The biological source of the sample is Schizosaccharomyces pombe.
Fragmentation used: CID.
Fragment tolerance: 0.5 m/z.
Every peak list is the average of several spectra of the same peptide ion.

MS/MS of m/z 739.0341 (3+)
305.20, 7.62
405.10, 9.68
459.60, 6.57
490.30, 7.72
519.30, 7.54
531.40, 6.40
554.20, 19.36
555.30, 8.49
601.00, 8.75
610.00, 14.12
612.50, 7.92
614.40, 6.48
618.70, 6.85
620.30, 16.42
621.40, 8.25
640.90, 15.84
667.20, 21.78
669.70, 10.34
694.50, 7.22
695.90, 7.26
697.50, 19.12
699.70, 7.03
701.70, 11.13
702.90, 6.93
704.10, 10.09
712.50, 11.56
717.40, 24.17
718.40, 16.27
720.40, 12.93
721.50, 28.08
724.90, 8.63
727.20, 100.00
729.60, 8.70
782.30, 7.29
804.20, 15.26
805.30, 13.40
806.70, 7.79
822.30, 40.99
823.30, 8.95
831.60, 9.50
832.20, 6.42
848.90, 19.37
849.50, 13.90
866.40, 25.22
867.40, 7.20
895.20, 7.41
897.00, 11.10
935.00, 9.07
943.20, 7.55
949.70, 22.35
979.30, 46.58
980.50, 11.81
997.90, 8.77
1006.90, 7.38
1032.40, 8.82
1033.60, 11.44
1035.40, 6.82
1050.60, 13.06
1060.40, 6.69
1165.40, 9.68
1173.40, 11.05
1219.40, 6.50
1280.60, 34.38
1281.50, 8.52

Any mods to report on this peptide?
No modification to report.

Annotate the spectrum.
405.10: y4, 519.30: y5 +N, 620.30: y6 +T, 822.30: y8 +SD, 618.70: y11²⁺ +WDL, 831.60: y15²⁺, 554.20: b5, 866.40: b8 +LAQ, 979.30: b9 +I, 1280.60: b11 +WD, 640.90: b11²⁺, 697.50: b12²⁺ +L, 848.90: b15²⁺ +SDT, 949.70: b17²⁺ +NS, 1006.90: b18²⁺ +N, 1035.40: b19²⁺ +G, 804.20: y8-H2O, 1032.40: y10-H2O, 720.40: b7-H2O, 897.00: b16-H2O²⁺, 555.30: b5 isotope, 621.40: y6 isotope, 823.30: y8 isotope, 867.40: b8 isotope, 1281.50: b11 isotope

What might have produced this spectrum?
1. LPEDVLAQIWDLSDTNSNGK (prob. 0.99)

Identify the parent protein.
Uncharacterized calcium-binding protein C800.10c (SPBC800.10c, Q9HGL2), residues 292 to 311.

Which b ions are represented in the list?
b5, b8, b9, b11, b12, b15, b17, b18 and b19.

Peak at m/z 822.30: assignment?
The annotation at m/z 822.30 is y8, which stands for the last 8 residues (SDTNSNGK), charge 1+.

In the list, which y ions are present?
y4, y5, y6, y8, y11 and y15.